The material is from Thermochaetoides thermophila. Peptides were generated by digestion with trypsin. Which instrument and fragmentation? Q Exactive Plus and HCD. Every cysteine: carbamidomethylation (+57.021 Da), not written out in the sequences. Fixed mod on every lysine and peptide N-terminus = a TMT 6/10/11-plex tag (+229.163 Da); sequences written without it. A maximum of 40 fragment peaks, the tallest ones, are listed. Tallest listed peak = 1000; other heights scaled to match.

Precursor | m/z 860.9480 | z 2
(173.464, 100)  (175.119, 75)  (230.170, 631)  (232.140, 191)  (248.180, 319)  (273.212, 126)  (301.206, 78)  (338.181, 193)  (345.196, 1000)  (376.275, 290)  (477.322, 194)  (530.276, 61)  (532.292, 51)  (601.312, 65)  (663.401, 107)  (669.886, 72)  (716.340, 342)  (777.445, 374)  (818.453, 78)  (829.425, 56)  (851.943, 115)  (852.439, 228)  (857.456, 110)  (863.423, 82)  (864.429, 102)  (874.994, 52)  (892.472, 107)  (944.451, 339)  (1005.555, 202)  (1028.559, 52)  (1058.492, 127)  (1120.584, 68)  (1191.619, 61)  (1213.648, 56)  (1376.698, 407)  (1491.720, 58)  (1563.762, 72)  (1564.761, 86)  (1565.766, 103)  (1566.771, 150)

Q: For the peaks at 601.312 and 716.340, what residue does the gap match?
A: The interval measures 115.028 and matches aspartate (D), residue mass 115.027.

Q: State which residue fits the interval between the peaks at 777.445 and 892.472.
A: The residue matching the gap of 115.027 is aspartate (D), residue mass 115.027.

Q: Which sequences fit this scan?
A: N(+0.98)GQADIDNWTK - confident

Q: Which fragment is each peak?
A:
mz,ion
230.170,whole tag
345.196,b1
376.275,y1
477.322,y2
530.276,b3
601.312,b4
663.401,y3
716.340,b5
777.445,y4
829.425,b6
851.943,precursor-H2O 2+
852.439,precursor-NH3 2+
892.472,y5
944.451,b7
1005.555,y6
1058.492,b8
1120.584,y7
1191.619,y8
1376.698,y10

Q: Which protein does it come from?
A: Nitronate monooxygenase domain-containing protein (CTHT_0074680, G0SI66, Chaetomium thermophilum), residues 121 to 131.

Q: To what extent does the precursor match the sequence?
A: Error in ppm: -1.1 (calculated m/z 860.9490).